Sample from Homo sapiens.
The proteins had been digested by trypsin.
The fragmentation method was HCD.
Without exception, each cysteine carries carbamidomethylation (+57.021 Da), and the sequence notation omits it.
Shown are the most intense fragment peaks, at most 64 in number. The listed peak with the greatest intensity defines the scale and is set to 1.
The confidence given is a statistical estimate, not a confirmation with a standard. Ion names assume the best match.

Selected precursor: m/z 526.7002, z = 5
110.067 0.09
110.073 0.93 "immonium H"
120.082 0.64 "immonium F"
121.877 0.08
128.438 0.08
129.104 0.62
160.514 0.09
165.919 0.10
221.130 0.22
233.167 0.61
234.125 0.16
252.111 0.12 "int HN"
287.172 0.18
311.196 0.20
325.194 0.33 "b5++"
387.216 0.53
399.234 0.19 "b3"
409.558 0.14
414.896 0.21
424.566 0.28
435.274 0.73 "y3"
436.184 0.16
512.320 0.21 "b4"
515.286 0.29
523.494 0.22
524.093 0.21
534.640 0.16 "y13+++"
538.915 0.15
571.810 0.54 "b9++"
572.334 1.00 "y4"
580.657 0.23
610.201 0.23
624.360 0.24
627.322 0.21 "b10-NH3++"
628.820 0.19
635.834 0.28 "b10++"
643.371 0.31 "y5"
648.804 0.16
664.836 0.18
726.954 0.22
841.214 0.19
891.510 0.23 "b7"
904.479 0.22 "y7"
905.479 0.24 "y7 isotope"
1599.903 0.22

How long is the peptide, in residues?
The peptide has 21 residues.

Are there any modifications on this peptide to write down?
No, there is none to report.

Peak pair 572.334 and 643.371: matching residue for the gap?
The gap comes to 71.037. The residue that fits is alanine (A), residue mass 71.037.

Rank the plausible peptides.
LRELHLEHNQLTKINFAHFLR, firm, 99%

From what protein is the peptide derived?
Leucine-rich repeat transmembrane neuronal protein 2 (LRRTM2, O43300), residues 207 to 227.

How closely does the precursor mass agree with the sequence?
The error is +9.3 ppm relative to the theoretical m/z of 526.6953.